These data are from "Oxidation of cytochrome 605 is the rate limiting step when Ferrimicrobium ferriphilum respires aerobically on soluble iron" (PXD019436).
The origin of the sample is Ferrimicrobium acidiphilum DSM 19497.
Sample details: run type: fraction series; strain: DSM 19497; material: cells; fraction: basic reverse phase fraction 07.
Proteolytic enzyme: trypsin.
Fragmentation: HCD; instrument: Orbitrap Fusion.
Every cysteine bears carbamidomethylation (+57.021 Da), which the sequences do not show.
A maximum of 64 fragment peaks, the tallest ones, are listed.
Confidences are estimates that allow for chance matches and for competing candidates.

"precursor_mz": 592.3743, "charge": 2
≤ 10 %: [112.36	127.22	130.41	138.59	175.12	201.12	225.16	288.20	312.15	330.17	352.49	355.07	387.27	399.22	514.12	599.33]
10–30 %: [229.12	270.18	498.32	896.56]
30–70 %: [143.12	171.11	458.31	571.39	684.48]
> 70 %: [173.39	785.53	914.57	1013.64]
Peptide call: AVVETLLAVLR - 0.99
Modifications: none
Formula: C54H98N14O15
Monoisotopic mass: 1182.7336 Da
Bond coverage: 9 of 10
Protein: HTH-type transcriptional regulator GltC (gltC1, A0A0D8FUU1)
Protein positions: 281-291
Protein's organism: Ferrimicrobium acidiphilum
Observed mass: 1182.734 Da
Stretches of unproven order: A1-V2
Fragment matches:
a2	143.12
b2	171.11
y1	175.12
internal VE-CO	201.12
internal VE	229.12
b3	270.18
y2	288.20
internal VET-H2O	312.15
internal VET	330.17
y3	387.27
b4	399.22
y4	458.31
y9-H2O++	498.32
y5	571.39
y6	684.48
y7	785.53
y8	914.57
y9	1013.64